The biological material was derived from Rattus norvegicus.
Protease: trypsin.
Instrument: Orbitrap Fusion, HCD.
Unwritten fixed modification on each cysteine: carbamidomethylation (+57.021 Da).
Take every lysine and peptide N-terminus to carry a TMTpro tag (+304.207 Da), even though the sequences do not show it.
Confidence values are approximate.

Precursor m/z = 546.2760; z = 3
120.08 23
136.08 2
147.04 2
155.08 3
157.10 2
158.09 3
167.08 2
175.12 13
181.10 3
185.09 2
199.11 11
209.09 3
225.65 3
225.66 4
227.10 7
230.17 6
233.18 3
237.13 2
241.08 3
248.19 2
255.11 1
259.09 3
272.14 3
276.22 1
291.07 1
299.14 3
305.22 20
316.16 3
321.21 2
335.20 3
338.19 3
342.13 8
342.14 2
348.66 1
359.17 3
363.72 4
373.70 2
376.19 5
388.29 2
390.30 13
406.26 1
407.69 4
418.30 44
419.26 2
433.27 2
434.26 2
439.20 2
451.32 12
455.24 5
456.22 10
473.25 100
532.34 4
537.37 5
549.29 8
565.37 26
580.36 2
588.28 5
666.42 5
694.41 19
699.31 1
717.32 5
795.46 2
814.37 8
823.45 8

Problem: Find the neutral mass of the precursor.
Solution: Neutral mass: 1635.806 Da; formula: (m/z − 1.00728) × 3.

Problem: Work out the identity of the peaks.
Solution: y(1) at 175.12 | y(3) at 376.19 | y(4) at 473.25 | y(4)(2+) at 237.13 | y(5) at 588.28 | y(6) at 717.32 | y(7) at 814.37 | y(7)(2+) at 407.69 | b(1) at 418.30 | b(2) at 565.37 | b(3) at 694.41 | b(4) at 823.45 | y(1)-NH3 at 158.09 | y(2)-NH3 at 272.14 | y(4)-H2O at 455.24 | y(4)-NH3 at 456.22 | y(6)-H2O at 699.31 | a(1) at 390.30 | a(2) at 537.37 | a(3) at 666.42 | a(4) at 795.46 | PS-CO internal at 157.10 | PS-H2O internal at 167.08 | PS internal at 185.09 | EP-CO internal at 199.11 | EP-H2O internal at 209.09 | EP internal at 227.10 | EE-H2O internal at 241.08 | EE internal at 259.09 | PSN internal at 299.14 | PED internal at 342.13 | imm. F at 120.08 | intact tag at 305.22

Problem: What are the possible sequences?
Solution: LFEEPEDPSNR, 0.99

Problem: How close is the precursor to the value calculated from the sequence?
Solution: From the calculated m/z, 546.2761, an error of -0.2 ppm follows.

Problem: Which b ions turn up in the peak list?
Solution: b1, b2, b3 and b4.

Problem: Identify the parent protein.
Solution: Serine/threonine-protein phosphatase 2A 55 kDa regulatory subunit B gamma isoform (Ppp2r2c, P97888), residues 264 to 274 (shared; other genes: 1).

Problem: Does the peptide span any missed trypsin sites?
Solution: No.